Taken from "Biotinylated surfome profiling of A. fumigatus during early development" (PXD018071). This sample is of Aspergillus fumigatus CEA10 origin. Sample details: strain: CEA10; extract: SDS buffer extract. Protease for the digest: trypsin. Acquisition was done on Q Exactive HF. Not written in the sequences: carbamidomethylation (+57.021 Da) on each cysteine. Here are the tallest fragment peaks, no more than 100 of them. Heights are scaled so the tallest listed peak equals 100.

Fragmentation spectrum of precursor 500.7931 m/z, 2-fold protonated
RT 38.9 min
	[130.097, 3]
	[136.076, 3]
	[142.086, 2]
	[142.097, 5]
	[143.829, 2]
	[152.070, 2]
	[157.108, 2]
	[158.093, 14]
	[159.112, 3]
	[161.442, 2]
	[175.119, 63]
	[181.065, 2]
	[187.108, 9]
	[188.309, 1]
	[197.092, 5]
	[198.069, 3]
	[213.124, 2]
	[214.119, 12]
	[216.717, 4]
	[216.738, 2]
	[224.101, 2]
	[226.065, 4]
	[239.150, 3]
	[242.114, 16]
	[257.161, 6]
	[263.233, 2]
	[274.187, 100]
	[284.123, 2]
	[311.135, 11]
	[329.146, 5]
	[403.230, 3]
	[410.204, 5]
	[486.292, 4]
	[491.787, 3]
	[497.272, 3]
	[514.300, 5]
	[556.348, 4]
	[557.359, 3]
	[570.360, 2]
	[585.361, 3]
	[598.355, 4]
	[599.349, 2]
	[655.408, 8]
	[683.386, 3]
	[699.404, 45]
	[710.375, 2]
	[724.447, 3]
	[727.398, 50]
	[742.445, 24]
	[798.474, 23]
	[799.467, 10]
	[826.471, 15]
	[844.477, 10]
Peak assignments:
y1-H2O 157.108
y1-NH3 158.093
y1 175.119
y2-NH3 257.161
y2 274.187
y3 403.230
parent-H2O²⁺ 491.787
y4-NH3 514.300
a5 570.360
b5 598.355
a6 699.404
b6-NH3 710.375
b6 727.398
a7 798.474
b7 826.471
Best hit: [+27.9949]-KDVVKEVR
ID confidence: 50%
Measured neutral mass: 999.572 Da